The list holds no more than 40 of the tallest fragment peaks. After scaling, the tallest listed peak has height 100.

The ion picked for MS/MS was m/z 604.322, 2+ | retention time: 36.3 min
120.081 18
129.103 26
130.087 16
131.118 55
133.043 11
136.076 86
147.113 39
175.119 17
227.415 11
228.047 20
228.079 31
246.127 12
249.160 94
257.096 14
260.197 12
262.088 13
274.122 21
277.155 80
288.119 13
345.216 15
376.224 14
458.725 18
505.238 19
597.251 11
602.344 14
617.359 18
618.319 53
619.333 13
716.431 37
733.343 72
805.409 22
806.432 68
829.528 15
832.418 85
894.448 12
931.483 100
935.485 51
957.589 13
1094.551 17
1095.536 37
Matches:
1. IYVVDLSNER: very high, 99%
Chemical formula: C53H86N14O18 | Share of listed intensity explained: 49% | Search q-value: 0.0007 | Species: Homo sapiens
Labelled peaks:
mz,ion
931.483,y8
249.160,a2
136.076,imm(Y)
832.418,y7
277.155,b2
733.343,y6
618.319,y5
505.238,y4
1094.551,y9
175.119,y1
376.224,b3

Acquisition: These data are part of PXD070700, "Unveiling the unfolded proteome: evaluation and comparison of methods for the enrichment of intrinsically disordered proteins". Species sampled: Homo sapiens. Perchloric acid (5%) or heat extraction of MDA-MB-231 cells; FASP digestion with trypsin; 200 ng peptides on PepMap Neo C18, 65 min gradient, Vanquish Neo with Orbitrap Exploris 240, Top20 DDA HCD. The digestion used trypsin. Spectra were recorded on Orbitrap Exploris 240 using HCD fragmentation.